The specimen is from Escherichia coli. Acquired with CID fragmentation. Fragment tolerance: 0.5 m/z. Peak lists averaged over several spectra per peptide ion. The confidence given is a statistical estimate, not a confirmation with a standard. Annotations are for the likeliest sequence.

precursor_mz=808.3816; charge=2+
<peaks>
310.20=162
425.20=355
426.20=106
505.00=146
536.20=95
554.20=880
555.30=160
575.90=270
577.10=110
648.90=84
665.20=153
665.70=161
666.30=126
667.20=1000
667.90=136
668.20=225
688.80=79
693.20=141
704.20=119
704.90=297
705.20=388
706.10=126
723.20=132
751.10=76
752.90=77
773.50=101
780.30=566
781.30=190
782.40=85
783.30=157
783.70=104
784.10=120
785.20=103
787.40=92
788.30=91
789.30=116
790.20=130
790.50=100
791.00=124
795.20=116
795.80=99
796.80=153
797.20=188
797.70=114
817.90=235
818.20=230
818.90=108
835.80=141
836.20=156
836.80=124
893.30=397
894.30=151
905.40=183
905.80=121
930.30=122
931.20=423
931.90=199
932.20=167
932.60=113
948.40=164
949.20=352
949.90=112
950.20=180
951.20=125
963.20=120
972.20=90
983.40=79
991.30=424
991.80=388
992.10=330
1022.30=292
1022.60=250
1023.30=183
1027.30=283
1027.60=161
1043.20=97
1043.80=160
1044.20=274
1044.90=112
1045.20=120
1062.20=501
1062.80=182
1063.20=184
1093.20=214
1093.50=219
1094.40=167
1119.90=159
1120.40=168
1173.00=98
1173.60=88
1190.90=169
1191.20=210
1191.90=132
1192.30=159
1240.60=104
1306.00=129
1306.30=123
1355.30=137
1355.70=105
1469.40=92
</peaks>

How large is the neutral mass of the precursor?
1614.749 Da; that is (m/z − 1.00728) times 2.

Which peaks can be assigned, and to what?
mz,ion
310.20,y2 +YK
425.20,y3 +D
554.20,y4 +E
667.20,y5 +L
780.30,y6 +L
893.30,y7 +L
1022.30,y8 +E
1093.50,y9 +A
1240.60,y10 +F
1355.70,y11 +D
723.20,b6
836.20,b7 +L
949.20,b8 +L
1062.20,b9 +L
1306.30,b11 +ED
1469.40,b12 +Y
505.00,b4-H2O
705.20,b6-H2O
818.20,b7-H2O
931.20,b8-H2O
426.20,y3 iso1
555.30,y4 iso1
706.10,b6-H2O iso1
781.30,y6 iso1
894.30,y7 iso1
1094.40,y9 iso1

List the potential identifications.
EMDFAELLLEDYK [99%]